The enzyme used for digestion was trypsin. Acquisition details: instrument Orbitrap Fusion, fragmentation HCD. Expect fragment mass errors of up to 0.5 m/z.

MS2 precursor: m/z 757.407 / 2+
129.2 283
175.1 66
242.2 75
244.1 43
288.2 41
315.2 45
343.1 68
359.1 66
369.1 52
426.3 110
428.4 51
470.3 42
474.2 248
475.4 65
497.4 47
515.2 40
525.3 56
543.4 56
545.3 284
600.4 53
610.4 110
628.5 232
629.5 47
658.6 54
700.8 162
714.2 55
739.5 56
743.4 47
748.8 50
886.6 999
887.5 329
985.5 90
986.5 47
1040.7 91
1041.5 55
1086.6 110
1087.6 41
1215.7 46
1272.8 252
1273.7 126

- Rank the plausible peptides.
  LKGETVPMAIPSDR - 99%

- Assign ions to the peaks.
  {"886.6": "y8", "887.5": "y8 M+1", "1272.8": "y12", "474.2": "y4", "628.5": "b6", "700.8": "y13^2", "1273.7": "y12 M+1", "610.4": "b6-H2O", "1086.6": "y10", "1040.7": "b10", "985.5": "y9", "242.2": "b2", "359.1": "y3-H2O", "175.1": "y1", "475.4": "y4 M+1", "1041.5": "b10 M+1", "658.6": "y6", "600.4": "a6", "428.4": "b4", "629.5": "b6 M+1", "986.5": "y9 M+1", "1215.7": "y11", "1087.6": "y10 M+1"}

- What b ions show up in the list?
  b2, b4, b6 and b10.

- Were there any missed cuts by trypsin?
  1; cleavage was missed after K2.

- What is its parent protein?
  Septum site-determining protein MinD (minD, A0A1S1P9K6), residues 245 to 258.

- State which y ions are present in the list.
  y1, y4, y6, y8, y9, y10, y11, y12 and y13.